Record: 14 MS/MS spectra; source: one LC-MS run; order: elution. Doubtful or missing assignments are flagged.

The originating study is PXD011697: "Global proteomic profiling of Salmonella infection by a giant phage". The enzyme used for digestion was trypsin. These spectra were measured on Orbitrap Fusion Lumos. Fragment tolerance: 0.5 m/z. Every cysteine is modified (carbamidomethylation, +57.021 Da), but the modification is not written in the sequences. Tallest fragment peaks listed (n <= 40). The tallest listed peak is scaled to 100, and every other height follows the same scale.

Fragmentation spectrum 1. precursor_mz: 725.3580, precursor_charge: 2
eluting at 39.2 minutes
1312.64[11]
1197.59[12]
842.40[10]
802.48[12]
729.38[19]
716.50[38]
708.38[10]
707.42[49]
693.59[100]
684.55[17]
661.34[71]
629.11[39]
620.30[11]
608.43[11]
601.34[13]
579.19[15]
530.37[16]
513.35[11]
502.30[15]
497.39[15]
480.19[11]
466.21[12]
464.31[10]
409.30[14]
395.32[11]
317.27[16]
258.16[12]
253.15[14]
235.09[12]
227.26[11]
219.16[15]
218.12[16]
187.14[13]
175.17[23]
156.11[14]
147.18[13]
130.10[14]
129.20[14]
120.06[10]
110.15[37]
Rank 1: HN(deam)GGQLIQAPEER
Match probability: 0.99
Precursor error: +0.4 ppm
Interpreted peaks: 716.50: parent-H2O++; 175.17: y1; 729.38: y6; 530.37: y4; 253.15: b2; 601.34: y5; 235.09: b2-H2O; 1197.59: y11; 608.43: b6; 513.35: y4-NH3; 1312.64: y12; 842.40: y7

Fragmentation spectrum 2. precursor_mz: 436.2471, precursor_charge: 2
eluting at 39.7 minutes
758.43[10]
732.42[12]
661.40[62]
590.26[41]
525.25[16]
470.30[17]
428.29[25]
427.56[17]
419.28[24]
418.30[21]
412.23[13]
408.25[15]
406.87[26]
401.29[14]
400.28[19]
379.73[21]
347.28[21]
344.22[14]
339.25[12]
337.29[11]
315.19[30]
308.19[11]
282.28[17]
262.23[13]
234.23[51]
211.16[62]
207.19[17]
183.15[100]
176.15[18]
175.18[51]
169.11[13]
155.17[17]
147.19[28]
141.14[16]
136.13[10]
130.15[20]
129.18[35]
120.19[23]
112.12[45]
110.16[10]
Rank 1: (+26)-IAAGADISK
Match probability: 0.85
Precursor error: -1.6 ppm
Interpreted peaks: 183.15: a2; 211.16: b2; 661.40: y7; 234.23: y2; 112.12: a1; 590.26: y6; 129.18: y1-H2O; 147.19: y1; 347.28: y3; 427.56: parent-H2O++; 282.28: b3; 525.25: b6; 339.25: b4; 732.42: y8

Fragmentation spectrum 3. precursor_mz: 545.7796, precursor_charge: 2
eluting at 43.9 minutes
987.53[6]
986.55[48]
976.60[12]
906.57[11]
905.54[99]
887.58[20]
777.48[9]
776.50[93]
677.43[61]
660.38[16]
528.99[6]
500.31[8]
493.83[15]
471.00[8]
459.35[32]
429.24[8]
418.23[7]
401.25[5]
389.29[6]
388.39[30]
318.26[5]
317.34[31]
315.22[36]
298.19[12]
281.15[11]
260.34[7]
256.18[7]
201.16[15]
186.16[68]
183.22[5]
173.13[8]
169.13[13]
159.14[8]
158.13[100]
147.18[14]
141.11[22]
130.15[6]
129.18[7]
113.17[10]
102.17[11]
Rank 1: NAEVW(diox)AAGLK
Match probability: 0.90
Precursor error: -0.8 ppm
Interpreted peaks: 158.13: a2; 905.54: y8; 776.50: y7; 186.16: b2; 677.43: y6; 315.22: b3; 459.35: y5; 317.34: y3; 388.39: y4; 887.58: y8-H2O; 660.38: y6-NH3; 147.18: y1; 169.13: b2-NH3; 298.19: b3-NH3; 976.60: y9; 906.57: y8 M+1; 777.48: y7 M+1; 129.18: y1-H2O; 260.34: y2; 389.29: y4 M+1

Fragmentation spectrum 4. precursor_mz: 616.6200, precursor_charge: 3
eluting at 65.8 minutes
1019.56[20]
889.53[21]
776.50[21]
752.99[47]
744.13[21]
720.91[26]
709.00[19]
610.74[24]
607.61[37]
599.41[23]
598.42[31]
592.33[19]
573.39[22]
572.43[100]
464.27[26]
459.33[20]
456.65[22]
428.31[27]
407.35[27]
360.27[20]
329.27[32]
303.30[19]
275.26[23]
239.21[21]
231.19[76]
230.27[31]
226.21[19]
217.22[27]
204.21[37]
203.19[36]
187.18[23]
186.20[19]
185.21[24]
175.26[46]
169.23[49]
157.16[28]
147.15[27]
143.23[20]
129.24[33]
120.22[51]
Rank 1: (+26)-FGIDM(ox)NTDHTLEEVGK
Match probability: 0.85
Precursor error: -1.4 ppm
Interpreted peaks: 231.19: b2; 120.22: Imm-F; 752.99: y13++; 204.21: y2; 203.19: a2; 129.24: y1-H2O; 230.27: b4++; 147.15: y1; 464.27: y12+++; 610.74: parent-H2O+++; 187.18: y2-NH3; 456.65: y8++; 744.13: y13-H2O++; 459.33: b4; 303.30: y3; 709.00: b12++

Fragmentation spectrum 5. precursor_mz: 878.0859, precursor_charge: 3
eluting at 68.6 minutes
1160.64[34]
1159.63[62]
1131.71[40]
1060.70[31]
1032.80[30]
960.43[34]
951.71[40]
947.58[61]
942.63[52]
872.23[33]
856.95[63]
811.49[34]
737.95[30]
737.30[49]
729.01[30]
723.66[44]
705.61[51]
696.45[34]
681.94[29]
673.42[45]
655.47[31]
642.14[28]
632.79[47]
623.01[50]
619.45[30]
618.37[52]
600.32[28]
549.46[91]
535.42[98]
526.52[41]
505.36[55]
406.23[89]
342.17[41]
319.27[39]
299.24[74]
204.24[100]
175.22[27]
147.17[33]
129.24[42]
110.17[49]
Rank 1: RPNLFNW(diox)HM(ox)TQPDESILVSDGK
Match probability: 0.70
Interpreted peaks: 204.24: y2; 549.46: b8++; 406.23: y4; 1159.63: y11; 947.58: y9; 505.36: y5; 618.37: y6; 623.01: b9++; 110.17: Imm-H; 737.30: b11++; 673.42: b10++; 129.24: a1 or y1-H2O; 951.71: b15++; 319.27: y3; 960.43: b7; 1160.64: y11 M+1; 147.17: y1; 872.23: parent-H2O+++

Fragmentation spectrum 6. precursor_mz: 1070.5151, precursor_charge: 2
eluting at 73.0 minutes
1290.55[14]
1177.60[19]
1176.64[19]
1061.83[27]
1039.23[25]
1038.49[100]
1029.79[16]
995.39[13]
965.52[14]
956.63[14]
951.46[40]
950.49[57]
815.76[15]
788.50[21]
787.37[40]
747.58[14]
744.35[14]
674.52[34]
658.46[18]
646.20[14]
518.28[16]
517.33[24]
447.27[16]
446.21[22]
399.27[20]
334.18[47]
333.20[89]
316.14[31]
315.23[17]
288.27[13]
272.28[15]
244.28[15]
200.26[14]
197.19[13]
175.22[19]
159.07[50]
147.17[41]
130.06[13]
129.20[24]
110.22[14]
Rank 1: RLECVEYPELGM(ox)EAIWK via the M+1 peak
Match probability: 0.99
Interpreted peaks: 333.20: y2; 950.49: b7; 159.07: Imm-W; 147.17: y1; 787.37: b6; 951.46: b7 M+1; 129.20: a1 or y1-H2O; 517.33: y4; 446.21: y3; 788.50: b6 M+1; 399.27: b3; 1176.64: b9; 658.46: b5; 315.23: y2-H2O; 747.58: b12++

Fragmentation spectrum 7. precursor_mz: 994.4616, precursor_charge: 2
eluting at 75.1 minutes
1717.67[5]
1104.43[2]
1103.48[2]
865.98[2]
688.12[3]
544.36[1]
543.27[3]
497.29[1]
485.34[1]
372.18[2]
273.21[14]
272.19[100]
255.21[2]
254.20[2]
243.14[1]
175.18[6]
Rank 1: unknown

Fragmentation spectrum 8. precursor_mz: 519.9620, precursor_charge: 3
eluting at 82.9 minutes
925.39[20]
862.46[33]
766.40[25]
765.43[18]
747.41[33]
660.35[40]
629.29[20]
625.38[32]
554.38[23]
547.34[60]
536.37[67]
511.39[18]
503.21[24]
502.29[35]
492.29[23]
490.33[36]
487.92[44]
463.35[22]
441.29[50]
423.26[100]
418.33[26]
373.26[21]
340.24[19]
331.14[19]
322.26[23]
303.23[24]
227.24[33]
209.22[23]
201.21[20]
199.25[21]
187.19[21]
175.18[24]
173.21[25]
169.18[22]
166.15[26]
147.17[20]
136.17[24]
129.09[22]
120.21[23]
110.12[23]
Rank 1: (+26)-VTITIAADSIETAVK
Match probability: 0.90
Precursor error: -1.3 ppm
Interpreted peaks: 536.37: b5-H2O; 547.34: y5; 441.29: b4; 660.35: y6; 747.41: y7; 227.24: b2; 862.46: y8; 625.38: b6; 418.33: y4; 554.38: b5; 209.22: b2-H2O; 322.26: b3-H2O; 129.09: y1-H2O; 199.25: a2; 147.17: y1; 340.24: b3

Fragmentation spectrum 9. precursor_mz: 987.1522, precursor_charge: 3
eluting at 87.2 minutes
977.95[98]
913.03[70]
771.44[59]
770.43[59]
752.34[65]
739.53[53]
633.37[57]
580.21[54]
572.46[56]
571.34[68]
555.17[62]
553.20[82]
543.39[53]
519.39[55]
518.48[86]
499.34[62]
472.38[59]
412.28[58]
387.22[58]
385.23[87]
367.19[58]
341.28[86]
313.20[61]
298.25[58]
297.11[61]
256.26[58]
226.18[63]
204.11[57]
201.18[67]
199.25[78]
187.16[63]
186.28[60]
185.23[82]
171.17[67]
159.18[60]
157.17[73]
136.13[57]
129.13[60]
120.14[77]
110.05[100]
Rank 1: FGPTSVWDTAAGHAIAVAAGAHVHDWQGK via the M+2 peak
Match probability: 0.60
Interpreted peaks: 110.05: Imm-H; 518.48: y4; 120.14: Imm-F; 129.13: y1-H2O; 159.18: Imm-W; 770.43: y6; 633.37: y5; 204.11: y2

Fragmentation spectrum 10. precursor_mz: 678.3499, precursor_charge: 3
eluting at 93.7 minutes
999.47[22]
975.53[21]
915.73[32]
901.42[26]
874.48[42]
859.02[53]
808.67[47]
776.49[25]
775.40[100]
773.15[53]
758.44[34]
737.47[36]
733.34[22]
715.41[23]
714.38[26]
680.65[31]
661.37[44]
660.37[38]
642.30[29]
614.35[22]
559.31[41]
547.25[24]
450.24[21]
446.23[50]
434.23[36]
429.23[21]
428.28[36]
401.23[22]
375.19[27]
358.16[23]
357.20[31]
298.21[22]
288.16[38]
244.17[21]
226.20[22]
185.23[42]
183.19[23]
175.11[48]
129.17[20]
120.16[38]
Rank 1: (+26)-FNSAITNLGNTVNNLTSAR
Match probability: 0.90
Precursor error: -2.9 ppm
Interpreted peaks: 775.40: y7; 446.23: b4; 175.11: y1; 661.37: y6; 874.48: y8; 559.31: b5; 660.37: b6; 120.16: Imm-F; 288.16: b2; 434.23: y4; 758.44: y7-NH3; 357.20: b3-H2O; 642.30: b6-H2O; 375.19: b3; 776.49: y7 M+1; 547.25: y5; 975.53: y9

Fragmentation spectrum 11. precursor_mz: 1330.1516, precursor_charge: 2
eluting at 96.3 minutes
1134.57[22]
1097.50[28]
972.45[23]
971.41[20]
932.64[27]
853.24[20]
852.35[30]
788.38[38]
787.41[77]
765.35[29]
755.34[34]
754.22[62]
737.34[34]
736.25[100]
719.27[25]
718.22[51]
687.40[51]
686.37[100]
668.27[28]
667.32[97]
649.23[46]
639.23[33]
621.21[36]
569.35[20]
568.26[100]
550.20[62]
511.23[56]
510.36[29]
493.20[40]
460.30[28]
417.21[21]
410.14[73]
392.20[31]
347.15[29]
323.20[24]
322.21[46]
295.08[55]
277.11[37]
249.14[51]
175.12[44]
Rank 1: unidentified

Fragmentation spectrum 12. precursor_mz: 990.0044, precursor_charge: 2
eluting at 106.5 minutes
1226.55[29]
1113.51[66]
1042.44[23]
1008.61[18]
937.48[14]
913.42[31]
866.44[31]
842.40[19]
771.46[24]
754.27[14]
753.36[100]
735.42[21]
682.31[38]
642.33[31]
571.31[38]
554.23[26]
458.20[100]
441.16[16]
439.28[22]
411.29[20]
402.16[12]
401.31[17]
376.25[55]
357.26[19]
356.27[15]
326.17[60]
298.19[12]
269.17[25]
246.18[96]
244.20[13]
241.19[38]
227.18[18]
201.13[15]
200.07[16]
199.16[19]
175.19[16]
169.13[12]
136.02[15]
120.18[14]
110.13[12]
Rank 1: (+26)-ELGLDQAIAEAAEAIPDAR
Match probability: 0.90
Precursor error: -3.3 ppm
Interpreted peaks: 753.36: b7; 458.20: y4; 246.18: y2; 1113.51: y11; 326.17: b3; 571.31: y5; 682.31: b6; 241.19: a2; 913.42: y9; 866.44: b8; 642.33: y6; 1226.55: y12; 554.23: b5; 269.17: b2; 771.46: y7; 1042.44: y10; 439.28: b4; 735.42: b7-H2O; 411.29: a4; 842.40: y8; 175.19: y1; 441.16: y4-NH3; 937.48: b9; 754.27: b7 M+1; 298.19: a3

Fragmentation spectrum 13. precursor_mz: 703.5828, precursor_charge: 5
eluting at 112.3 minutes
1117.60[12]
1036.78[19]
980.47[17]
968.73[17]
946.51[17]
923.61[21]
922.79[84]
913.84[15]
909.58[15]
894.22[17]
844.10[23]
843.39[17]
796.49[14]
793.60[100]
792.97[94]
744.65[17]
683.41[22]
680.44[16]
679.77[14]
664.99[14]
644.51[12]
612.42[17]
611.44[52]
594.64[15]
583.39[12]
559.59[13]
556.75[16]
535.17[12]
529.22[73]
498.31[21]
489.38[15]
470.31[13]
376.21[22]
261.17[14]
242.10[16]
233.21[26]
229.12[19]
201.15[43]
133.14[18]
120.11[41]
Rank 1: KVAAQIPN(deam)GSTLFIDIGTTPEAVAHALLGHSNLR via the M+1 peak
Match probability: 0.90
Interpreted peaks: 792.97: y15++; 922.79: y18++; 611.44: b6; 120.11: Imm-F; 683.41: y6; 498.31: b5; 1036.78: y20++; 980.47: y9; 612.42: b6 M+1; 744.65: y14++; 894.22: y17++; 489.38: y4; 909.58: y8; 796.49: y7; 664.99: b13++; 470.31: a5; 559.59: y10++; 1117.60: y10; 644.51: y12++; 535.17: b11++; 583.39: a6

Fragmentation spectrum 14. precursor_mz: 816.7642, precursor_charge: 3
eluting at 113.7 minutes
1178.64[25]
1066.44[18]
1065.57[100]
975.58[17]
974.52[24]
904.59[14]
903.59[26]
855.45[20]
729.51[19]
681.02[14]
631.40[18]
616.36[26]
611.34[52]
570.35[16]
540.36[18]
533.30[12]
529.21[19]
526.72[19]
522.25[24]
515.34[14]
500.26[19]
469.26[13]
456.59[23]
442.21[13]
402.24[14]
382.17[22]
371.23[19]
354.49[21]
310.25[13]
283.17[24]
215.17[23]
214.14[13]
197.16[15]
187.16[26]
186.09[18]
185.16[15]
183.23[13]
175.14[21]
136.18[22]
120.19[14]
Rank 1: (+26)-QGAVSAAPFGSASILPISWMYIR
Match probability: 0.40
Interpreted peaks: 1065.57: y8; 611.34: b7; 1178.64: y9; 522.25: b6-H2O; 283.17: b3; 136.18: Imm-Y; 382.17: b4; 175.14: y1; 855.45: y6 or b9; 500.26: b11++; 540.36: b6; 1066.44: y8 M+1; 570.35: b13-H2O++; 681.02: y11-H2O++; 120.19: Imm-F; 469.26: b5; 533.30: y8++